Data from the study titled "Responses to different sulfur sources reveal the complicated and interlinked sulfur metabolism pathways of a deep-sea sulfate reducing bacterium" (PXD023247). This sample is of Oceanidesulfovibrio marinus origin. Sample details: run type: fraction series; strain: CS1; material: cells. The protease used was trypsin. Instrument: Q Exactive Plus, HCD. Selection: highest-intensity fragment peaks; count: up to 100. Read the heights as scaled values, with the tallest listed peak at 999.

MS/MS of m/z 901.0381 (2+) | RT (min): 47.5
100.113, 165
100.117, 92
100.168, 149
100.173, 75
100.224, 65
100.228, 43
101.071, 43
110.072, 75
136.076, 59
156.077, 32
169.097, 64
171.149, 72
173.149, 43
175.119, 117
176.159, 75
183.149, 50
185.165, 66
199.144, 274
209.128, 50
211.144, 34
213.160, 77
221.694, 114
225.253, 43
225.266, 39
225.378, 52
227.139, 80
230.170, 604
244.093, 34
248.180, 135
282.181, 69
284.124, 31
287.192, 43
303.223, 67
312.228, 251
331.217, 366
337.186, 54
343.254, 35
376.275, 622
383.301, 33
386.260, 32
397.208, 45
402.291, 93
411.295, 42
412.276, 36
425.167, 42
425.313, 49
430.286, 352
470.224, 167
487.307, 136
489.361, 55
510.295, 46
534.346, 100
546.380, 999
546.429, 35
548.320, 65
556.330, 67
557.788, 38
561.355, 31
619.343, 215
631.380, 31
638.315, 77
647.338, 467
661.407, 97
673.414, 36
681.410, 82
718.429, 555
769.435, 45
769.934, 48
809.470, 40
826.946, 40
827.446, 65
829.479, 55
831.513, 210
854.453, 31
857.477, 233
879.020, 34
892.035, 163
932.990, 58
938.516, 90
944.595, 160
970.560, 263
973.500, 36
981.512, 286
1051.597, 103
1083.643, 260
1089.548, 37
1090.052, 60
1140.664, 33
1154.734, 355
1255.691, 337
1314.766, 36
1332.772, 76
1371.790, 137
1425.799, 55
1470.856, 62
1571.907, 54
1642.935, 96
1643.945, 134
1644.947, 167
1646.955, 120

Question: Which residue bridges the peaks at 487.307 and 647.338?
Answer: Here the gap is 160.031, a match for cysteine (C) with carbamidomethylation with its residue mass of 160.031.

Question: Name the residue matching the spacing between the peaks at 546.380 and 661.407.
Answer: Spacing 115.027 -> aspartate (D), residue mass 115.027.

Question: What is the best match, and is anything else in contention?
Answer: [TMT6plex]-TVGC[Carbamidomethyl]PILIGDGLK[TMT6plex] (99%)

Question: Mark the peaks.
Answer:
183.149	internal-PI-CO
211.144	internal-PI
230.170	whole tag
303.223	a1
331.217	b1
376.275	y1
402.291	a2
412.276	b2-H2O
430.286	b2
487.307	b3
489.361	y2
546.380	y3
619.343	a4
647.338	b4
661.407	y4
718.429	y5
829.479	a6
831.513	y6
857.477	b6
892.035	precursor-H2O²⁺
944.595	y7
970.560	b7
1083.643	b8
1140.664	b9
1154.734	y9
1255.691	b10
1314.766	y10
1371.790	y11
1425.799	b12
1470.856	y12

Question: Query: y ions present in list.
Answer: y1, y2, y3, y4, y5, y6, y7, y9, y10, y11 and y12.

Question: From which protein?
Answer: 4Fe-4S ferredoxin (DQK91_18085, A0A6P1ZBW3), residues 109 to 121.